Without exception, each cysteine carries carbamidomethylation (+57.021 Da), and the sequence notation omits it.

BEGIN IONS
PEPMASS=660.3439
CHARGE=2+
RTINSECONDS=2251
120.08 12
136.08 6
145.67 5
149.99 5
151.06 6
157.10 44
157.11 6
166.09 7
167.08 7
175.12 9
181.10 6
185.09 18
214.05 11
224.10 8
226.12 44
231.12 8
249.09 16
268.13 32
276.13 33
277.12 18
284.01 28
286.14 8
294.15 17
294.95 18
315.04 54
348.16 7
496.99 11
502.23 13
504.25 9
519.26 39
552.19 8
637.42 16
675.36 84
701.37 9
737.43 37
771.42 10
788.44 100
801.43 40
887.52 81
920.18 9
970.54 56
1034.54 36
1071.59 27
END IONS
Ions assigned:
166.09: y1 +F
294.15: y2 +Q
519.26: y4 +PQ
675.36: y5 +R
788.44: y6 +L
887.52: y7 +V
1034.54: y8 +M(+15.99)
185.09: b2 +SP
286.14: b3 +T
801.43: b7
276.13: y2-H2O
277.12: y2-NH3
502.23: y4-NH3
771.42: y6-NH3
1071.59: y9-CH4SO
167.08: b2-H2O
268.13: b3-H2O
157.10: a2
226.12: int(PQ)
249.09: int(TM(+15.99))
120.08: Imm-F
Likeliest peptide: SPTM(+15.99)VLRPQQF
Confidence: high, 99%
Next best: none
Elemental formula: C58H94N16O17S; Calculated mass: 1318.6704 Da; Intensity explained: 67%; Bond coverage: 8 of 10; Protein match: E3 ubiquitin-protein ligase SH3RF2 (SH3RF2, Q8TEC5); Taxon: Homo sapiens; Neutral mass: 1318.673 Da; Residues whose order the peaks leave open: S1-P2, P8-Q9

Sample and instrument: Biological source: Homo sapiens. Frag. method: HCD.